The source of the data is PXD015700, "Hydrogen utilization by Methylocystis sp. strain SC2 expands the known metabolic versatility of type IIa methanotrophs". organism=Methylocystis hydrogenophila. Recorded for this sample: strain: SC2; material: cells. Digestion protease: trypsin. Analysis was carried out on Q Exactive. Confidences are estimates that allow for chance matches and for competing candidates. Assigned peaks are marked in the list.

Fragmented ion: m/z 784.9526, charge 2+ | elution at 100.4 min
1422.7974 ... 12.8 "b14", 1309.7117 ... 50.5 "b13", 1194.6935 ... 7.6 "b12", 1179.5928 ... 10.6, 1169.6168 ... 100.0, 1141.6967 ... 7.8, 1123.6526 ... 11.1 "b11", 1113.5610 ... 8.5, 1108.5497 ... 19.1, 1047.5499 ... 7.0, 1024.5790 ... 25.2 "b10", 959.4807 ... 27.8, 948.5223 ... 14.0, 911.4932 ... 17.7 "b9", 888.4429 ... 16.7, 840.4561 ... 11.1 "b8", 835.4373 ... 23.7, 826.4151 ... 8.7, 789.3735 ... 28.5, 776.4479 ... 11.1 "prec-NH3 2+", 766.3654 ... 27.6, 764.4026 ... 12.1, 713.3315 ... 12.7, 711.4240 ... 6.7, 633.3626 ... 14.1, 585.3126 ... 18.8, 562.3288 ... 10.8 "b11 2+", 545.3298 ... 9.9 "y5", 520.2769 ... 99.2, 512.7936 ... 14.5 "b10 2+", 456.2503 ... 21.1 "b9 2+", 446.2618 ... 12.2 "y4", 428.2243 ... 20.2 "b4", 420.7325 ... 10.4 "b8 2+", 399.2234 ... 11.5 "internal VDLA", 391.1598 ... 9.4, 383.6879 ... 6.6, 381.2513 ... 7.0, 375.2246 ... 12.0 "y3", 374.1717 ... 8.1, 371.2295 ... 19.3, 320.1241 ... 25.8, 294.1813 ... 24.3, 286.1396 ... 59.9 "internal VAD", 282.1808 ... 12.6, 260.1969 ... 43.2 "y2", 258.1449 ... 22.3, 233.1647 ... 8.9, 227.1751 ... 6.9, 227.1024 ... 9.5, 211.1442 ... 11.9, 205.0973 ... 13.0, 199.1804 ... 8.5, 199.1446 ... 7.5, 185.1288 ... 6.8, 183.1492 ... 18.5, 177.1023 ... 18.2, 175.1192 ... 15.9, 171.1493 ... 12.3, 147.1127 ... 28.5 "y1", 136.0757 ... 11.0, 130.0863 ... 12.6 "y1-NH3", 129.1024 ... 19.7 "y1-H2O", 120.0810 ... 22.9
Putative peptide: RGVDLAVEAIVADLK - 0.99
Modified residues: none
Calculated monoisotopic mass: 1567.8934 Da
Precursor error: -1.7 ppm
Matched intensity: 36%
Backbone bonds with an ion: 8 of 14
Protein match: Chaperonin GroEL (groL1, A0A9W6LQP1)
Position in protein: 118-132
Another precursor seems to contribute: GFDAAC[Carbamidomethyl]LAMIPEFK (2+, m/z 785.37): b2 = 205.0973; y2 = 294.1813; b3 = 320.1241; b4 = 391.1598; y4 = 520.2769; y5 = 633.3626; y6 = 764.4026; y7 = 835.4373; y8 = 948.5223; y9 = 1108.5497; y10 = 1179.5928